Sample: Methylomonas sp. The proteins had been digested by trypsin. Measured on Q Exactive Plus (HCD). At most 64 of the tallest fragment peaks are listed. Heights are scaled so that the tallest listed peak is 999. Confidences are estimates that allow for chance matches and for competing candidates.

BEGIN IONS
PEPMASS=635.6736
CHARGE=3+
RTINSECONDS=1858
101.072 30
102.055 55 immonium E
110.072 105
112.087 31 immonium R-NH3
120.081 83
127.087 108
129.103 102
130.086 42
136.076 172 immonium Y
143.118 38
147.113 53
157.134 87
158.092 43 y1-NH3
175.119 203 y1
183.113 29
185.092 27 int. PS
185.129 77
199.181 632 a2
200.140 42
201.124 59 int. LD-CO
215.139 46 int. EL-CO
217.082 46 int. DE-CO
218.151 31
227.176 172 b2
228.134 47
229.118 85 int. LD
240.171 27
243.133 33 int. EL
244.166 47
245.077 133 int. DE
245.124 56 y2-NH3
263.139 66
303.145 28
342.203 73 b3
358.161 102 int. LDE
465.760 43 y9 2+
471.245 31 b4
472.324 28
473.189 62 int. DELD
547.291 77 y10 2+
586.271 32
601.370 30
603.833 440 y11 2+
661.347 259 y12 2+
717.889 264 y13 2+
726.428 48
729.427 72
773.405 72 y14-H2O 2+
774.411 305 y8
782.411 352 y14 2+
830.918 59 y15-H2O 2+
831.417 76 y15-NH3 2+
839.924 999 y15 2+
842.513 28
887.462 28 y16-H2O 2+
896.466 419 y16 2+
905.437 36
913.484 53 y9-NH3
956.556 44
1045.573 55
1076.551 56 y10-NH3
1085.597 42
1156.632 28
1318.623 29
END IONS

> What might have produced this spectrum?
ILDELDLYRPSSAAVSR
Probability correct: 99%
Other possibilities: nothing close
Another precursor seems to contribute: IAENLQEALLR/2 at m/z 635.36, with b2 185.129, y4 472.324, y5 601.370, y6 729.427, y7 842.513, y8 956.556, y9 1085.597, y10 1156.632